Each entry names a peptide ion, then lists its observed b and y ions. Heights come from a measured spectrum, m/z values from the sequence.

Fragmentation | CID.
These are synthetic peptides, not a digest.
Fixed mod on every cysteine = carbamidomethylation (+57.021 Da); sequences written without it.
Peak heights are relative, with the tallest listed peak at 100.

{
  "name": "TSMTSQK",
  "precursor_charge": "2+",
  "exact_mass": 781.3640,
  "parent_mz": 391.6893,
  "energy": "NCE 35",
  "ions": [[147.113,22,"y(1)+"],[189.087,40,"b(2)+"],[232.129,2,"y(4)++"],[275.171,5,"y(2)+"],[297.649,7,"y(5)++"],[320.127,40,"b(3)+"],[341.165,5,"y(6)++"],[362.203,14,"y(3)+"],[421.175,12,"b(4)+"],[463.251,31,"y(4)+"],[508.207,2,"b(5)+"],[594.292,100,"y(5)+"],[636.266,10,"b(6)+"],[681.324,10,"y(6)+"]]
}

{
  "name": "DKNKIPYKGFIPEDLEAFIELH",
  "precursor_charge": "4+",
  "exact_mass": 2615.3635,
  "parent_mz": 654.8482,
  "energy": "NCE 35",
  "ions": [[199.605,1,"y(3)++"],[244.129,1,"b(2)+"],[256.147,1,"y(4)++"],[269.161,10,"y(2)+"],[287.161,1,"b(7)+++"],[300.179,1,"b(5)++"],[329.682,7,"y(5)++"],[329.859,7,"b(8)+++"],[348.706,1,"b(6)++"],[358.172,1,"b(3)+"],[365.200,10,"y(6)++"],[397.889,30,"b(10)+++"],[398.203,30,"y(3)+"],[429.721,7,"y(7)++"],[430.237,2,"b(7)++"],[435.584,1,"b(11)+++"],[467.934,1,"b(12)+++"],[486.263,6,"y(8)++"],[486.267,6,"b(4)+"],[494.285,1,"b(8)++"],[510.949,1,"b(13)+++"],[511.287,73,"y(4)+"],[522.795,2,"b(9)++"],[543.777,4,"y(9)++"],[549.291,11,"b(14)+++"],[586.642,42,"y(15)+++"],[586.986,42,"b(15)+++"],[596.330,3,"b(10)++"],[599.351,9,"b(5)+"],[608.298,1,"y(10)++"],[656.825,1,"y(11)++"],[658.356,2,"y(5)+"],[673.347,1,"y(17)+++"],[701.398,3,"b(12)++"],[702.702,100,"b(18)+++"],[713.367,1,"y(12)++"],[729.393,78,"y(6)+"],[740.396,58,"b(19)+++"],[753.740,1,"y(19)+++"],[765.919,17,"b(13)++"],[786.901,1,"y(13)++"],[791.755,1,"y(20)+++"],[815.412,2,"y(14)++"],[821.105,15,"b(21)+++"],[823.433,67,"b(14)++"],[858.436,42,"y(7)+"],[859.467,21,"b(7)+"],[879.975,54,"b(15)++"],[944.496,54,"b(16)++"],[960.991,1,"y(16)++"],[971.520,7,"y(8)+"],[980.015,56,"b(17)++"],[987.562,1,"b(8)+"],[1009.517,1,"y(17)++"],[1044.584,2,"b(9)+"],[1053.549,20,"b(18)++"],[1066.059,1,"y(18)++"],[1086.547,2,"y(9)+"],[1110.091,1,"b(19)++"],[1174.612,1,"b(20)++"],[1191.652,1,"b(10)+"],[1215.589,1,"y(10)+"],[1304.736,1,"b(11)+"]]
}

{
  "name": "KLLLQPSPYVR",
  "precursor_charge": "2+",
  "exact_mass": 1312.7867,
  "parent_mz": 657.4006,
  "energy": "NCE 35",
  "ions": [[242.186,3,"b(2)+"],[274.187,1,"y(2)+"],[311.171,1,"y(5)++"],[347.237,1,"b(6)++"],[355.270,8,"b(3)+"],[423.727,1,"y(7)++"],[437.251,1,"y(3)+"],[439.279,1,"b(8)++"],[468.354,11,"b(4)+"],[480.269,1,"y(8)++"],[534.303,4,"y(4)+"],[536.811,2,"y(9)++"],[570.345,1,"b(10)++"],[593.353,2,"y(10)++"],[596.413,16,"b(5)+"],[621.336,3,"y(5)+"],[693.466,1,"b(6)+"],[718.388,100,"y(6)+"],[780.498,1,"b(7)+"],[846.447,31,"y(7)+"],[877.551,1,"b(8)+"],[959.531,20,"y(8)+"],[1040.614,1,"b(9)+"],[1072.615,18,"y(9)+"],[1139.682,3,"b(10)+"],[1185.699,7,"y(10)+"]]
}

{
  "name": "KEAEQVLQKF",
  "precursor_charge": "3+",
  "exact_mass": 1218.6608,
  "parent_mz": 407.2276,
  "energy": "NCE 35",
  "ions": [[165.095,1,"b(3)++"],[166.086,18,"y(1)+"],[211.624,4,"y(3)++"],[229.616,1,"b(4)++"],[258.145,2,"b(2)+"],[268.166,40,"y(4)++"],[293.645,39,"b(5)++"],[294.181,39,"y(2)+"],[317.700,21,"y(5)++"],[329.182,31,"b(3)+"],[343.179,73,"b(6)++"],[381.729,4,"y(6)++"],[399.721,39,"b(7)++"],[422.240,53,"y(3)+"],[458.225,9,"b(4)+"],[463.751,6,"b(8)++"],[527.798,31,"b(9)++"],[535.324,100,"y(4)+"],[546.290,2,"y(9)++"],[586.283,45,"b(5)+"],[634.392,19,"y(5)+"],[685.352,35,"b(6)+"],[798.436,2,"b(7)+"],[926.494,2,"b(8)+"]]
}

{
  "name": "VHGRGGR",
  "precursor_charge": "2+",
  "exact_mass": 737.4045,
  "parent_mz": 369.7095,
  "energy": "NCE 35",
  "ions": [[175.119,11,"y(1)+"],[223.135,3,"y(4)++"],[232.140,2,"y(2)+"],[237.135,74,"b(2)+"],[251.646,19,"y(5)++"],[254.143,3,"b(5)++"],[282.654,3,"b(6)++"],[289.162,14,"y(3)+"],[294.156,5,"b(3)+"],[320.175,100,"y(6)++"],[445.263,4,"y(4)+"],[450.257,7,"b(4)+"],[502.284,40,"y(5)+"],[507.279,1,"b(5)+"],[564.300,14,"b(6)+"],[639.343,2,"y(6)+"]]
}